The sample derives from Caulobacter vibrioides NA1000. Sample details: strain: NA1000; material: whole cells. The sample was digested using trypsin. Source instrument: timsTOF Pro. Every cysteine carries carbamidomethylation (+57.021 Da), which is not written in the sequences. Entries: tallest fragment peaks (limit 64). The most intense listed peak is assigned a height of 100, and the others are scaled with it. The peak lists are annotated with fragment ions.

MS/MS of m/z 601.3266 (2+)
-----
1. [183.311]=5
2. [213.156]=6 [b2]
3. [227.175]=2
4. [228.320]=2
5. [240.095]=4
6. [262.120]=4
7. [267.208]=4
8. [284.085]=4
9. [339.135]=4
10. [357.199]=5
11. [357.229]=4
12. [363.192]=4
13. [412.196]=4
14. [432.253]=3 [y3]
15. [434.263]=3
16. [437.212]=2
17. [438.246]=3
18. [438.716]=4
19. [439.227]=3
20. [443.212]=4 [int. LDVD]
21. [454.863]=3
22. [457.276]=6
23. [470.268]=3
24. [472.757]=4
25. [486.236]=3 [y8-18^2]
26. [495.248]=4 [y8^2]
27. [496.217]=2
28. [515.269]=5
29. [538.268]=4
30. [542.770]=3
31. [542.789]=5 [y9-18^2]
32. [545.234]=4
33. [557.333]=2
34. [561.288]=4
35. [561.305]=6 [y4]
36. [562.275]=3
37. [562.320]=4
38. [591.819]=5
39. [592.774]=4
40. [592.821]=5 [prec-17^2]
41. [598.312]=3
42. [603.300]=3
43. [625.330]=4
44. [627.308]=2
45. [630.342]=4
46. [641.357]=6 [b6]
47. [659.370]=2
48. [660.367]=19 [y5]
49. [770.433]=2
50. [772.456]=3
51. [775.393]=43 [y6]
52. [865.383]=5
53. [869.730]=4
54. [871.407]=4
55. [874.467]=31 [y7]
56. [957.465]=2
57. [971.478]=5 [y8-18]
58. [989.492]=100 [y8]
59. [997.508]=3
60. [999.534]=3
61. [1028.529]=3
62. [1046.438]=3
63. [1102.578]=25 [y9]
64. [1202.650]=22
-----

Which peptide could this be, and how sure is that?
VLDVDVEKER
Match probability: 0.99
Other possibilities: none

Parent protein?
30S ribosomal protein S1 (CCNA_03702, A0A0H3CCW5), residues 429 to 438.